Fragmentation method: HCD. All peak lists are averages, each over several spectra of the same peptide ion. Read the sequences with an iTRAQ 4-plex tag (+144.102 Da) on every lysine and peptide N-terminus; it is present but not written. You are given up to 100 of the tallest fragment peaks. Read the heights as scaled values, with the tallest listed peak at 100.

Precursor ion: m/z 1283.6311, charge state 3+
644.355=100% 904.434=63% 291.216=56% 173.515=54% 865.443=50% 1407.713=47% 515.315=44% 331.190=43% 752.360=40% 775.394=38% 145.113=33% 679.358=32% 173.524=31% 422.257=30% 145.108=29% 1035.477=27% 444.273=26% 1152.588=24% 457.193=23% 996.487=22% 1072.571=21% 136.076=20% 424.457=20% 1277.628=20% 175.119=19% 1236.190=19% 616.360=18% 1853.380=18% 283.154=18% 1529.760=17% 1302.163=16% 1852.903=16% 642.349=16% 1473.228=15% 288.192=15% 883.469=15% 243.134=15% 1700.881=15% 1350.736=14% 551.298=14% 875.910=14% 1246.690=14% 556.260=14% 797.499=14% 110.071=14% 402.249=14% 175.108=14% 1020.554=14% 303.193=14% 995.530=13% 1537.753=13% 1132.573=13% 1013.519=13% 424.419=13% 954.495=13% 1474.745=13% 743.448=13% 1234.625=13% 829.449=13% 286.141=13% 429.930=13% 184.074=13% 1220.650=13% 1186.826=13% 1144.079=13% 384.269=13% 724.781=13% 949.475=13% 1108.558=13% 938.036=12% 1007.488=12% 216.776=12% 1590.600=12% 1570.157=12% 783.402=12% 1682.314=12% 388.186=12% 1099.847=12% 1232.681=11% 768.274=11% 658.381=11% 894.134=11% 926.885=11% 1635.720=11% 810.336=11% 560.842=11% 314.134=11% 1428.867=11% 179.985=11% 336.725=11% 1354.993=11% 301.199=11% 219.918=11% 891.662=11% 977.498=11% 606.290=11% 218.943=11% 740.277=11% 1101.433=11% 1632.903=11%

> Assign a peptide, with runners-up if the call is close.
WLAEMEMPDTLEDLEVVQHRFDILDQEMK
Est. probability: 0.99

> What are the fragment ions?
  291.216 y1 +K
  422.257 y2 +M
  551.298 y3 +E
  679.358 y4 +Q
  1020.554 y7 +ILD
  1072.571 y16^2
  1407.713 y22^2
  1473.228 y23^2 +M
  1537.753 y24^2 +E
  331.190 b1 +W
  444.273 b2 +L
  515.315 b3 +A
  644.355 b4 +E
  775.394 b5 +M
  904.434 b6 +E
  1035.477 b7 +M
  303.193 a1
  616.360 a4
  1007.488 a7
  1277.628 prec-18^3
  314.134 int. PDT
  556.260 int. HRFD
  110.071 imm. H
  145.108 intact tag

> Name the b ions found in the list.
b1, b2, b3, b4, b5, b6 and b7.

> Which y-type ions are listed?
y1, y2, y3, y4, y7, y16, y22, y23 and y24.

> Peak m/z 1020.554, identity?
m/z 1020.554 represents y7, namely the last 7 residues (ILDQEMK), charge 1+.